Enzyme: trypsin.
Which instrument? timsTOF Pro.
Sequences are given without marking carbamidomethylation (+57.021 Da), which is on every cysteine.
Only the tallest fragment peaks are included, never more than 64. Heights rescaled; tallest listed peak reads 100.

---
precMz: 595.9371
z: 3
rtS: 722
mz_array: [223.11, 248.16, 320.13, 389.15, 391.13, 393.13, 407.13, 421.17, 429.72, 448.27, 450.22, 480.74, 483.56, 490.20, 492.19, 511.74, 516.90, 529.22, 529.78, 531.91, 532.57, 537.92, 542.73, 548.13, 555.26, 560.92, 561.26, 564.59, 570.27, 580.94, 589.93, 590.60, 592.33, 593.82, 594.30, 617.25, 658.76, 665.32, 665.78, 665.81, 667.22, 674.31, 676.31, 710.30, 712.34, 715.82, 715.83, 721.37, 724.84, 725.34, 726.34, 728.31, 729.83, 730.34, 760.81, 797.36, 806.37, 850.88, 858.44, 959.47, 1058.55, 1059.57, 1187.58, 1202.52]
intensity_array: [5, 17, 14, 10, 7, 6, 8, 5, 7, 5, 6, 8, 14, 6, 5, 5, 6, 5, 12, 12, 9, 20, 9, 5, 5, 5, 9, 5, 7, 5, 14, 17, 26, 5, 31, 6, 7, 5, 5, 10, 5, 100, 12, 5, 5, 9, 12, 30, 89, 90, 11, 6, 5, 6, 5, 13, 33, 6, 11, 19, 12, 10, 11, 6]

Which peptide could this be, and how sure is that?
SSYTCEVTHEGSTVTK
Conf.: confident, 99%

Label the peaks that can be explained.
{"248.16": "y2 +TK", "448.27": "y4 +TV", "592.33": "y6 +GS", "721.37": "y7 +E", "858.44": "y8 +H", "429.72": "y8²⁺", "959.47": "y9 +T", "1058.55": "y10 +V", "529.78": "y10²⁺", "1187.58": "y11 +E", "594.30": "y11²⁺", "674.31": "y12²⁺ +C", "724.84": "y13²⁺ +T", "483.56": "y13³⁺", "806.37": "y14²⁺ +Y", "537.92": "y14³⁺", "715.83": "y13-H2O²⁺", "797.36": "y14-H2O²⁺", "320.13": "b3-H2O", "421.17": "b4-H2O", "760.81": "b14-H2O²⁺", "589.93": "parent-H2O³⁺", "389.15": "int(CEV)", "490.20": "int(TCEV)", "725.34": "y13²⁺+i"}